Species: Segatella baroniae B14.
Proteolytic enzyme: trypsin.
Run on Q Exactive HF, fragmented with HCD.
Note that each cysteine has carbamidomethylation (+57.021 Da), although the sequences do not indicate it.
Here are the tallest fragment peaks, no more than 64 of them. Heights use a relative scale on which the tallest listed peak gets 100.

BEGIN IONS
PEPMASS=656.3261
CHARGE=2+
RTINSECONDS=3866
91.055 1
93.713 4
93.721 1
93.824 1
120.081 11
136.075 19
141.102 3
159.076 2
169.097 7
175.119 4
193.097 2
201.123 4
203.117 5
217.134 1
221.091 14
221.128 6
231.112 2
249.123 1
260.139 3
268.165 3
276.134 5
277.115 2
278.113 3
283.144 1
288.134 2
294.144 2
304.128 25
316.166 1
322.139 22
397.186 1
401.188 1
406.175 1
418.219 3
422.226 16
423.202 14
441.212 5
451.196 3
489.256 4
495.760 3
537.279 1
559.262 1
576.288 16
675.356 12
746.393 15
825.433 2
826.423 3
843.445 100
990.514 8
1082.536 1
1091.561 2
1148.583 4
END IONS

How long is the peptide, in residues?
Peptide length = 12 residues.

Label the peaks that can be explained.
y8 843.45, b3-18 304.13, b3 322.14, imm(Y) 136.08, y5 576.29, y8^2+ 422.23, y7 746.39, b2 221.09, y6 675.36, imm(F) 120.08, y9 990.51, internal PA 169.10, internal TF-28 221.13, y11 1148.58, y1 175.12, y4 489.26, internal PA-28 141.10, b4-18 451.20, internal PAV 268.17, y9^2+ 495.76, y8-17 826.42, y3 418.22, a3 294.14, y10 1091.56, a2 193.10, internal GT 159.08, internal TF-18 231.11, y8-18 825.43, internal TF 249.12, y10-18^2+ 537.28, y3-17 401.19, internal FPA 316.17, y5-17 559.26

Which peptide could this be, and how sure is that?
1. YGTFPAVSAGWR [near certain, 99%]

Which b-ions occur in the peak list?
b2 and b3.

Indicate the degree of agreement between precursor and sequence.
The calculated m/z equals 656.3277; accordingly, the error equals -2.4 ppm.